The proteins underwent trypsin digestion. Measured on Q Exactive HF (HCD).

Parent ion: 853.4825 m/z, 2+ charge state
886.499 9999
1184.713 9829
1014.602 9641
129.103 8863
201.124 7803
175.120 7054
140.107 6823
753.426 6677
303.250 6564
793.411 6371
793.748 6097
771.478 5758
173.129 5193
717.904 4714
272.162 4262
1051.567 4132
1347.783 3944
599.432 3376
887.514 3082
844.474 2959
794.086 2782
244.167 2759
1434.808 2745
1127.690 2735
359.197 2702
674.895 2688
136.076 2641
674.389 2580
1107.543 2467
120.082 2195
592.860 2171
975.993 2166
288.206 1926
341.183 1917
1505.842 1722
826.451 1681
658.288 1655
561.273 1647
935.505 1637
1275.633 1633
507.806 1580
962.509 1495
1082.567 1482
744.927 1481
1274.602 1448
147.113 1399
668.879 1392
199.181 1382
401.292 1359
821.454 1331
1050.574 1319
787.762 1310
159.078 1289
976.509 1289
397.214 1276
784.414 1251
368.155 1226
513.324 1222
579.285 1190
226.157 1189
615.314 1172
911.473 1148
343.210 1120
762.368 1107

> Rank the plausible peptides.
SLASYGLKDGDVVILR 0.99

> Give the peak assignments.
immonium Y = 136.076 | int(AS) = 159.078 | a2 = 173.129 | y1 = 175.120 | b2 = 201.124 | a3 = 244.167 | b3 = 272.162 | y2 = 288.206 | b4-H2O = 341.183 | b4 = 359.197 | y3 = 401.292 | y9^2 = 507.806 | b6-H2O = 561.273 | b6 = 579.285 | y11^2 = 592.860 | y5 = 599.432 | y12^2 = 674.389 | y12^2 iso1 = 674.895 | y13^2 = 717.904 | y14^2 = 753.426 | y7 = 771.478 | precursor-H2O^2 = 844.474 | y8 = 886.499 | b9 = 935.505 | y9 = 1014.602 | b11 = 1107.543 | y10 = 1127.690 | y11 = 1184.713 | y12 = 1347.783 | y13 = 1434.808 | y14 = 1505.842

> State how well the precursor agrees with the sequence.
From the calculated m/z, 853.4778, an error of +5.5 ppm follows.

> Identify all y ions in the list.
y1, y2, y3, y5, y7, y8, y9, y10, y11, y12, y13 and y14.

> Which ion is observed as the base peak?
m/z 886.499 is identified as y8, representing the last 8 residues (DGDVVILR), charge 1+.